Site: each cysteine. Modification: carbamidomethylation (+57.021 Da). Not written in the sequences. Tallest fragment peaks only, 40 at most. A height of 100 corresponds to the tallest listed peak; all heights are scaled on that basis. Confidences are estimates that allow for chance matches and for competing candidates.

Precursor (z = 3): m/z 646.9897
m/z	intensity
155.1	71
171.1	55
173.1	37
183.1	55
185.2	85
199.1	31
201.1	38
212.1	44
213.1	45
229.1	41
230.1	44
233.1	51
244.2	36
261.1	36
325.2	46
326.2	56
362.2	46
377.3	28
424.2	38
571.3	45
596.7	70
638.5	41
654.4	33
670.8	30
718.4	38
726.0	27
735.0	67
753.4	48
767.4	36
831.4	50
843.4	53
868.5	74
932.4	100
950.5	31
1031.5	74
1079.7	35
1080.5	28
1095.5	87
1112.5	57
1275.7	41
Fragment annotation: [(155.1, "y1 +K(+8.01)"), (325.2, "y3 +GL"), (753.4, "y6 +FR(+10.01)D"), (377.3, "y6++"), (868.5, "y7 +D"), (1112.5, "y9 +DE"), (670.8, "y11++ +NI"), (735.0, "y12++ +E"), (230.1, "b3 +AGT"), (726.0, "y12-H2O++"), (212.1, "b3-H2O")]
Leading candidate: AGTQIENIDEDFR(+10.01)DGLK(+8.01) (high)
Modifications: a heavy SILAC label on R13 and a heavy SILAC label on K17
Calculated mass: 1937.9450 Da
Precursor mass error: +1.2 ppm
Explained intensity: 27%
From protein: Alpha-actinin-4 (ACTN4, O43707)
Measured neutral mass: 1937.947 Da

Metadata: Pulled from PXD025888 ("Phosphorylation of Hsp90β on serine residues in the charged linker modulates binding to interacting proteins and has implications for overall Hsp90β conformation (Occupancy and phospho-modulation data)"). Species sampled: Homo sapiens. Instrument of acquisition: Orbitrap Fusion. Fragment tolerance: 0.5 m/z.